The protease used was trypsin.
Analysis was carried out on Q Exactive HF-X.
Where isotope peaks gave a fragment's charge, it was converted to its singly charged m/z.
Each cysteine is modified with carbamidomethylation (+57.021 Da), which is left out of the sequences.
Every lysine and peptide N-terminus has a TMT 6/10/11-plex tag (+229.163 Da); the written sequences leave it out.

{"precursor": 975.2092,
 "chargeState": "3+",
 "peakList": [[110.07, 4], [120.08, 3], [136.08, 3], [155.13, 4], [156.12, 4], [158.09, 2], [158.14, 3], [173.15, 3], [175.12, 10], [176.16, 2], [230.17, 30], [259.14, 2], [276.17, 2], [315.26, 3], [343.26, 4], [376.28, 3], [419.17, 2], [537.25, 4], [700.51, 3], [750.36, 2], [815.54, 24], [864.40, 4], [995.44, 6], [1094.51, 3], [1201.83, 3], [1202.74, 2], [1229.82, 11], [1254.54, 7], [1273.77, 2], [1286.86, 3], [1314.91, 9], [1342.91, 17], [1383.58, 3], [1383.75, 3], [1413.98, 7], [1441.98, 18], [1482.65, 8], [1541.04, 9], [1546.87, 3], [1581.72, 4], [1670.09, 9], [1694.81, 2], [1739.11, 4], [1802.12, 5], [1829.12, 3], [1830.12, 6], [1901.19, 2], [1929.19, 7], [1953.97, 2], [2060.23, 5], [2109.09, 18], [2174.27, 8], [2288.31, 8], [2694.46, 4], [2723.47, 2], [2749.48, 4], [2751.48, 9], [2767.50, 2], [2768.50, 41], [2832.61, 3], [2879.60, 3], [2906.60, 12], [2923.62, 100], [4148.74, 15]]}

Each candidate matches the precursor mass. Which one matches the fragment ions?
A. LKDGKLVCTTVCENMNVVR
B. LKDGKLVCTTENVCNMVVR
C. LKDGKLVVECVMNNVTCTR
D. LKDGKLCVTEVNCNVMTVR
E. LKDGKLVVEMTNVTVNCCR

Final answer: C, LKDGKLVVECVMNNVTCTR.

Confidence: 0.99
Matched peaks:
m/z 2923.62: prec
m/z 230.17: whole tag
m/z 815.54: b3
m/z 2109.09: y16
m/z 1441.98: b7
m/z 1342.91: b6
m/z 1229.82: b5
m/z 175.12: y1
m/z 1541.04: b8
m/z 1670.09: b9
m/z 1314.91: a6
m/z 1482.65: y12
m/z 2174.27: b13
m/z 2288.31: b14
m/z 1929.19: b11
m/z 1254.54: y10
m/z 1413.98: a7
m/z 995.44: y8
m/z 1830.12: b10
m/z 2060.23: b12
m/z 1802.12: a10
m/z 864.40: y7
m/z 343.26: b1
m/z 537.25: y4
m/z 1581.72: y13
m/z 1201.83: a5
m/z 1094.51: y9
m/z 1383.58: y11
m/z 700.51: b2
m/z 315.26: a1
m/z 1901.19: a11
m/z 750.36: y6
m/z 419.17: y3-NH3
m/z 259.14: y2-NH3
m/z 276.17: y2
m/z 1694.81: y14
m/z 158.09: y1-NH3